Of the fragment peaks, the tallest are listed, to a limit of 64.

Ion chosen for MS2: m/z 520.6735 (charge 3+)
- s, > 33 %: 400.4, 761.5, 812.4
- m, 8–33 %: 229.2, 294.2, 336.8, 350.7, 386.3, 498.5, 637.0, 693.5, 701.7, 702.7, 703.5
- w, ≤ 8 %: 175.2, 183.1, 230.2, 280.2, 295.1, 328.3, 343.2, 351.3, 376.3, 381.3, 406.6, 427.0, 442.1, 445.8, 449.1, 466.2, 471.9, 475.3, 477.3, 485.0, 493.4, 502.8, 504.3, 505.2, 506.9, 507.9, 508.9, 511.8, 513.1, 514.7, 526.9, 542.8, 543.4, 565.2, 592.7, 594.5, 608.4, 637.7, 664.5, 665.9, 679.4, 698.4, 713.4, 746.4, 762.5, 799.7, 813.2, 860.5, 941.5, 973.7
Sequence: [TMT6plex]-K[TMT6plex]LVPVGYGIR [99%]
Calculated mass: 1558.9965 Da; Precursor error: +1.4 ppm; Share of listed intensity explained: 47%; From protein: Elongation factor 1-delta (EEF1D, P29692); Position in protein: 232-241; Organism: Homo sapiens; Peptide ends: one end was not made by the enzyme
Assigned peaks:
y1: 175.2
b1 2+: 294.2
b2 2+: 350.7
y7 2+: 381.3
b3 2+: 400.4
b5 2+: 498.5
b6 2+: 526.9
y5: 565.2
b7 2+: 608.4
b8 2+: 637.0
b9 2+: 693.5
y7: 761.5
y7 13C: 762.5
y8: 860.5

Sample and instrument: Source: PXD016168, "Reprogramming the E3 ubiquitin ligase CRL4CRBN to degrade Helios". The sample was obtained from Homo sapiens. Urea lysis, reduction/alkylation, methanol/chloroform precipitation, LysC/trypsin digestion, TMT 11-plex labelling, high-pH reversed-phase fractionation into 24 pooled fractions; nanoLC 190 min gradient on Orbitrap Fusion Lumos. Sample conditions: run type: fraction series; strain: Jurkat; material: cells; health: T-cell acute lymphoblastic leukemia cell line; time: 4 hours; tmt channels: vehicle (DMSO) x3, ALV1 1 µM, ALV2 1 µM; fraction: 20. Digest: trypsin. Spectra from Orbitrap Fusion Lumos, fragmentation method CID. Fragment masses are of low resolution, good to about 0.5 m/z.